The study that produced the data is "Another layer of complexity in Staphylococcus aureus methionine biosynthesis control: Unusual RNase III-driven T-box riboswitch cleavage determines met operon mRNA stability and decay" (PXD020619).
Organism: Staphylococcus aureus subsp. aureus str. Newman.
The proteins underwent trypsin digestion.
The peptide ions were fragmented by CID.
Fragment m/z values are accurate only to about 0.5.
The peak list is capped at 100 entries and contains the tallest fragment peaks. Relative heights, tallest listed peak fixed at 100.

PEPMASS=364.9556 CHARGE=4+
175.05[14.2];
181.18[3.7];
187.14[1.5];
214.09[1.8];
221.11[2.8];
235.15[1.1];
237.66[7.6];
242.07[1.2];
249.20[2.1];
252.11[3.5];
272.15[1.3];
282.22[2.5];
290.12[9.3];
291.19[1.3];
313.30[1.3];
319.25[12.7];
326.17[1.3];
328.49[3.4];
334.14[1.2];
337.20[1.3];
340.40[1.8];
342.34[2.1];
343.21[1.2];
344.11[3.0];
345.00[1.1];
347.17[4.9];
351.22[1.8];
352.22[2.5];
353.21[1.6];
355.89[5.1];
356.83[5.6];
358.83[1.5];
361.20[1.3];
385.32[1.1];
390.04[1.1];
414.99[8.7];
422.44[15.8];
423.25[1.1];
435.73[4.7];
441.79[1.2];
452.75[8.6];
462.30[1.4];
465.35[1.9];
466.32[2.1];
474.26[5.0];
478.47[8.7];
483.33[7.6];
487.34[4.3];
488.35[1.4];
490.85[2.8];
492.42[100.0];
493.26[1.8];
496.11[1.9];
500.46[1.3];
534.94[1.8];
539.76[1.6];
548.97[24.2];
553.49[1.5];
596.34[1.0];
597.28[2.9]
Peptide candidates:
1) TLHPAVHGGILADR 0.99
Modifications: none; Chemical formula: C64H105N21O18; Theoretical neutral mass: 1455.7946 Da; Cleavages seen: 8 of 13; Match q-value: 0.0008; From protein: Bifunctional purine biosynthesis protein PurH (purH, A6QFT1); Species: Staphylococcus aureus
Assigned peaks: y1 175.05, y2 290.12, y3-NH3 344.11, b3 352.22, y12+++ 414.99, b9++ 435.73, y13+++ 452.75, y4 474.26, b10++ 492.42, b11++ 548.97